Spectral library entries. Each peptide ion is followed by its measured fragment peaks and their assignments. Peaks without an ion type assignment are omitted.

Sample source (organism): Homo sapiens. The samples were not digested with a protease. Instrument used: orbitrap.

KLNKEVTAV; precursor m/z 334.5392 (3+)
72.08 100 imm. V
74.06 9 imm. T
84.05 4 imm. E-H2O
84.08 36 imm. K-NH3
86.10 9 imm. L/I
101.11 3 a1
118.09 36 y1
189.12 2 y2
307.19 2 b5^2
339.21 2 b3-NH3
356.23 3 b3
356.72 2 b6^2
484.33 3 b4
595.36 3 b5-H2O
613.37 5 b5
684.45 7 a6
712.44 3 b6
866.52 2 b8-H2O
Est. probability: 0.99

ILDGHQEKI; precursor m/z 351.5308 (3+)
84.05 8 imm. E-H2O
84.08 10 imm. K-NH3
86.10 100 imm. L/I
101.07 2 imm. Q
102.06 7 imm. E
110.07 12 imm. H
132.10 6 y1
195.09 2 int GH
199.18 7 a2
201.12 4 int LD-CO
229.12 3 int LD
260.20 3 y2
266.12 2 int HQ
310.11 4 int DGH
323.15 2 int GHQ
327.68 3 y5^2
438.17 4 int DGHQ
452.19 2 int GHQE
470.25 3 y8^2
499.29 3 y4-H2O
500.27 2 y4-NH3
517.30 1 y4
711.38 8 y6
808.40 8 y7-H2O
826.41 16 y7
Est. probability: 0.99

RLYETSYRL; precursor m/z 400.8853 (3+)
84.04 56 imm. E-H2O
86.10 100 imm. L/I
102.06 41 imm. E
112.09 7 imm. R-NH3
132.10 10 y1
405.26 51 a3
433.26 68 b3
457.23 5 b7^2
534.30 12 a4
562.30 27 b4
621.34 4 y5-H2O
622.32 11 y5-NH3
639.35 4 y5
733.35 13 b6-NH3
750.38 4 b6
913.44 4 b7
Est. probability: 0.95